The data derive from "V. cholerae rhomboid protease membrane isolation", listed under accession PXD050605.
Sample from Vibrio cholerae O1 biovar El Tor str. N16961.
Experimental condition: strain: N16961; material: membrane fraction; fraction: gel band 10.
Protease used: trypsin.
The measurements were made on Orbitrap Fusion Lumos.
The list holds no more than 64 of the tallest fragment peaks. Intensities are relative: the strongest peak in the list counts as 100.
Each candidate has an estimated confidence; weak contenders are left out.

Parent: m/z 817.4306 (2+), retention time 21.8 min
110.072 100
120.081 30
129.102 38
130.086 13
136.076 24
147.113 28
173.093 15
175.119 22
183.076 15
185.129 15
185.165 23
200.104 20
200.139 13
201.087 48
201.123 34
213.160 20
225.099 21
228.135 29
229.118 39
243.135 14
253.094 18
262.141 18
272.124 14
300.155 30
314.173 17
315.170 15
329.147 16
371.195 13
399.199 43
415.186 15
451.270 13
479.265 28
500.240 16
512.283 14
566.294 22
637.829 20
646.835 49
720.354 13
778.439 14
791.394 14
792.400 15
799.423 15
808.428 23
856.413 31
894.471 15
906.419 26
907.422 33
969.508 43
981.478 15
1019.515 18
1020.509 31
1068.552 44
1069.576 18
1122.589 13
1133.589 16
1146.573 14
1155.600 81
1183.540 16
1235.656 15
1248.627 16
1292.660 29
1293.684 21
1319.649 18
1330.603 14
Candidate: DLIHSVLSEQLHDK
Match confidence: near certain, 99%
PTMs: none | Calculated monoisotopic mass: 1632.8471 Da | Error: -0.3 ppm | Intensity explained: 55% | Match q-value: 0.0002 | Organism: Vibrio cholerae | Stretches of unproven order: D1-L2, S8-Q10
Assignments:
m/z 110.07: immonium H
m/z 129.10: y(1)-H2O
m/z 130.09: y(1)-NH3
m/z 147.11: y(1)
m/z 185.17: int(VL-CO)
m/z 201.12: a(2)
m/z 213.16: int(VL)
m/z 225.10: int(HS)
m/z 229.12: b(2)
m/z 253.09: int(HD)
m/z 262.14: y(2)
m/z 371.20: int(EQL)
m/z 399.20: y(3)
m/z 451.27: a(4)
m/z 479.27: b(4)
m/z 512.28: y(4)
m/z 566.29: b(5)
m/z 637.83: y(11)-H2O++
m/z 646.84: y(11)++
m/z 778.44: b(7)
m/z 808.43: precursor-H2O++
m/z 856.41: y(7)
m/z 969.51: y(8)
m/z 1068.55: y(9)
m/z 1122.59: b(10)
m/z 1155.60: y(10)
m/z 1235.66: b(11)
m/z 1292.66: y(11)